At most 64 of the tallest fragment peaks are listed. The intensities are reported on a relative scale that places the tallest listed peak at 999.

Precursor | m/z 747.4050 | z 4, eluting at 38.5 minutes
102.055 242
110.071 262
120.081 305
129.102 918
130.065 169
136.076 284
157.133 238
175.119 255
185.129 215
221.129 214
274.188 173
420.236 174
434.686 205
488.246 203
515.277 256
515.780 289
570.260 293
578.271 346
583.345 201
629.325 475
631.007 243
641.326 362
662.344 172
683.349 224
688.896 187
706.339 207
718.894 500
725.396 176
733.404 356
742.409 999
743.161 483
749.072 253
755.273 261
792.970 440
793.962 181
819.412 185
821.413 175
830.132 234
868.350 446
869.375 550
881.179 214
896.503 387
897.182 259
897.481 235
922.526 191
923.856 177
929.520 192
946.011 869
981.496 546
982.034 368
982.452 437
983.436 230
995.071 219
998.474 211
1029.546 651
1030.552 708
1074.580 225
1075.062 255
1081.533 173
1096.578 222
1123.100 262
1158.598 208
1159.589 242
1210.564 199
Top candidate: RTLEELPWAPADRLVLKEWLEEHR (prob. 90%)
Modified residues: none
Precursor mass error: +2.8 ppm
Share of listed intensity explained: 32%
Bond coverage: 9 of 23
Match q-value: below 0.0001
Taxon: Akkermansia muciniphila
Neutral mass: 2985.591 Da
Order not fixed by the main ion series: R1-E5, W8-A9, A11-K17, E18-W19, E21-H23
Interpreted peaks:
175.119: y1
570.260: y4
683.349: y5
998.474: y7
897.481: y14²⁺
946.011: y15²⁺
631.007: y15³⁺
1074.580: y17²⁺
1123.100: y18²⁺
749.072: y18³⁺
629.325: b5
742.409: b6
420.236: b7²⁺
1096.578: b9
995.071: b17²⁺
725.396: b6-NH3
743.161: parent-NH3⁴⁺
102.055: imm(E)
110.071: imm(H)

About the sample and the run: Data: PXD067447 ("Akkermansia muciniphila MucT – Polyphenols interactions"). In terms of species, the sample is from Akkermansia muciniphila ATCC BAA-835. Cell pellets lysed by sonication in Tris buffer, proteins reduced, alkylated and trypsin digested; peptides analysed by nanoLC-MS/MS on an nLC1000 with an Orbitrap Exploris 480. Conditions of this sample: strain: MucT (ATCC BAA-835); material: cells; medium: basal medium; treatment: vehicle control; time: 12 h. Protease used: trypsin. Note that the data were acquired on Orbitrap Exploris 480 with HCD fragmentation.